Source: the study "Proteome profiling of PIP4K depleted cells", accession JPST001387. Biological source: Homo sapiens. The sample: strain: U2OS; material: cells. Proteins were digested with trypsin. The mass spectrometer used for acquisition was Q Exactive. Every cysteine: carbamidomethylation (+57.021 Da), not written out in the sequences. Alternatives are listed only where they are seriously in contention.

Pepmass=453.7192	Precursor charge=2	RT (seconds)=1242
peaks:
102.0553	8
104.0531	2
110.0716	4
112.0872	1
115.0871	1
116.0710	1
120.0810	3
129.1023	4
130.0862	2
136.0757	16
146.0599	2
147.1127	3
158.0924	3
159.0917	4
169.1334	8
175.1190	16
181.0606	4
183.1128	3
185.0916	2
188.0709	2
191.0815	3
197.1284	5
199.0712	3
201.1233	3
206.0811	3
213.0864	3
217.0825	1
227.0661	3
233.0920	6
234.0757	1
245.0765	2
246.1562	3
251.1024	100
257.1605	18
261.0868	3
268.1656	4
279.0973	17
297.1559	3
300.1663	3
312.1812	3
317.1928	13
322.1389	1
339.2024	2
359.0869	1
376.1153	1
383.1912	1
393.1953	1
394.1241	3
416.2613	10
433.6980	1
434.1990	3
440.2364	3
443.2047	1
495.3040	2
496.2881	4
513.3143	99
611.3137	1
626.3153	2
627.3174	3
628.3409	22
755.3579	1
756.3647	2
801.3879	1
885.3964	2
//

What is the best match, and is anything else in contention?
DYDPVAAR
P(correct): 99%

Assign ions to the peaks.
175.1190 is y1 | 246.1562 is y2 | 317.1928 is y3 | 416.2613 is y4 | 513.3143 is y5 | 257.1605 is y5^2 | 628.3409 is y6 | 279.0973 is b2 | 394.1241 is b3 | 158.0924 is y1-NH3 | 300.1663 is y3-NH3 | 496.2881 is y5-NH3 | 611.3137 is y6-NH3 | 261.0868 is b2-H2O | 376.1153 is b3-H2O | 251.1024 is a2 | 169.1334 is internal PV-CO | 185.0916 is internal DP-CO | 197.1284 is internal PV | 213.0864 is internal DP | 268.1656 is internal PVA | 339.2024 is internal PVAA | 383.1912 is internal DPVA | 112.0872 is Imm-R-NH3 | 136.0757 is Imm-Y

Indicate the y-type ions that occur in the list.
y1, y2, y3, y4, y5 and y6.